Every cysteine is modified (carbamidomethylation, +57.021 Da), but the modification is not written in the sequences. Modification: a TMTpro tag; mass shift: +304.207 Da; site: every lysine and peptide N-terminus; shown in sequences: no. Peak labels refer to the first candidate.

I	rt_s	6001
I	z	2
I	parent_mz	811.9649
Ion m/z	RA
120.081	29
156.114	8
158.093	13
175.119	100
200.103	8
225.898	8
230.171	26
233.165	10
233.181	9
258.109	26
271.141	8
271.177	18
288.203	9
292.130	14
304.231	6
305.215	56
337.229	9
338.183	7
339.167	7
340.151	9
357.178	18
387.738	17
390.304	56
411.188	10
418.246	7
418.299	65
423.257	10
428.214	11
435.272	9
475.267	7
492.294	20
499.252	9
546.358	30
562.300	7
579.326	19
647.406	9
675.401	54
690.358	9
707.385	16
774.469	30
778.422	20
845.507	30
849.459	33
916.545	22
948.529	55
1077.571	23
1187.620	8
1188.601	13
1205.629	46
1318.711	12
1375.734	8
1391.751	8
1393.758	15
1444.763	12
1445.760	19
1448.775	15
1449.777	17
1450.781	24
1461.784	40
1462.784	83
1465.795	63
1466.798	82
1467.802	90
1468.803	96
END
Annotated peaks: 175.119 = y1 +R; 288.203 = y2 +I; 435.272 = y3 +F; 492.294 = y4 +G; 579.326 = y5 +S; 707.385 = y6 +Q; 778.422 = y7 +A; 849.459 = y8 +A; 948.529 = y9 +V; 1077.571 = y10 +E; 1205.629 = y11 +Q; 418.299 = b1 +I; 546.358 = b2 +Q; 675.401 = b3 +E; 774.469 = b4 +V; 845.507 = b5 +A; 916.545 = b6 +A; 158.093 = y1-NH3; 271.177 = y2-NH3; 418.246 = y3-NH3; 475.267 = y4-NH3; 562.300 = y5-NH3; 690.358 = y6-NH3; 1187.620 = y11-H2O; 1188.601 = y11-NH3; 390.304 = a1; 647.406 = a3; 200.103 = internal AQ; 258.109 = internal QE; 271.141 = internal AAQ; 292.130 = internal SGF; 339.167 = internal QEV-H2O; 357.178 = internal QEV; 428.214 = internal QEVA; 120.081 = F immonium; 305.215 = intact tag
Top hit: IQEVAAQSGFIR
Estimated probability: 99%
Modifications: only the fixed ones
Elemental formula: C66[13C]7H120N18[15N]2O21
Intensity explained: 56%
Bond coverage: 11 of 11
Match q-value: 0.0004
Protein match: Long-chain-fatty-acid--CoA ligase ACSBG1 (Acsbg1, Q924N5)
Protein positions: 383-394
Species: Rattus norvegicus
Measured neutral mass: 1621.915 Da
Order not fixed by the main ion series: none

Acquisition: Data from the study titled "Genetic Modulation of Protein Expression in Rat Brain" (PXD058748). The sample under study is from Rattus norvegicus. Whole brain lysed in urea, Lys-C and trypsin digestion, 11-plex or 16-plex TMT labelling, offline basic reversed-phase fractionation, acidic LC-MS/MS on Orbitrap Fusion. The protein sample was treated with trypsin for digestion. Instrument = Orbitrap Fusion; fragmentation = HCD.